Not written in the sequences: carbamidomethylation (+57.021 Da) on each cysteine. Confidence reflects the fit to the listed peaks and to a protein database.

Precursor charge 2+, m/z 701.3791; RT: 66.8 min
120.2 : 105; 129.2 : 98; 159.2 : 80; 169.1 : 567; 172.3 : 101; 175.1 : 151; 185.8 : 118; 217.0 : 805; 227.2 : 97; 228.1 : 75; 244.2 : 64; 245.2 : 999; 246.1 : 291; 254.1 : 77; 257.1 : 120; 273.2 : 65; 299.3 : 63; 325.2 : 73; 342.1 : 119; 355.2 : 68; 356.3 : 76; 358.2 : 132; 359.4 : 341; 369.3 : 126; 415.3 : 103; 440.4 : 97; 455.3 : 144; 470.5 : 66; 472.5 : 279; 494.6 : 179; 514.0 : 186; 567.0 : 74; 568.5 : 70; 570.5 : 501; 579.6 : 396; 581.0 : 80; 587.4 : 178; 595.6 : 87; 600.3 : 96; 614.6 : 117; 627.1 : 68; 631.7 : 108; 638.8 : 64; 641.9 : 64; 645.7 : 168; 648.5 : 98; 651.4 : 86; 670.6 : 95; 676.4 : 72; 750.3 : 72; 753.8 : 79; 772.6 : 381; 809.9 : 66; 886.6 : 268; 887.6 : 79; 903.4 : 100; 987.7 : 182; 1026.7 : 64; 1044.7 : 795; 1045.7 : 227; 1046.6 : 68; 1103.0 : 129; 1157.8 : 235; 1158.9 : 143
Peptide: LMIGTNANDILAR (almost certain, 99%)
Formula: C59H104N18O19S
Monoisotopic mass: 1400.7446 Da
Cleavages seen: 9 of 12
Peak annotations:
mz,ion
175.1,y1
217.0,a2
227.2,b2-H2O
245.2,b2
358.2,b3
359.4,y3
415.3,b4
455.3,y4-NH3
472.5,y4
494.6,y9++
570.5,y11-H2O++ or y5-NH3
579.6,y11++
587.4,y5
772.6,y7
886.6,y8
887.6,y8 isotope
987.7,y9
1044.7,y10
1045.7,y10 isotope
1157.8,y11
1158.9,y11 isotope

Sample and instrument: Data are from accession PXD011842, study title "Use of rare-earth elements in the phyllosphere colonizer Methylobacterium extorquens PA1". The sample originates from Methylorubrum extorquens PA1. Sample conditions: strain: PA1; material: bacterial cells. Proteins were proteolysed with trypsin. The instrument in this experiment was Orbitrap Fusion; ions were fragmented by HCD. Fragments were measured at unit resolution, so match them within 0.5 m/z.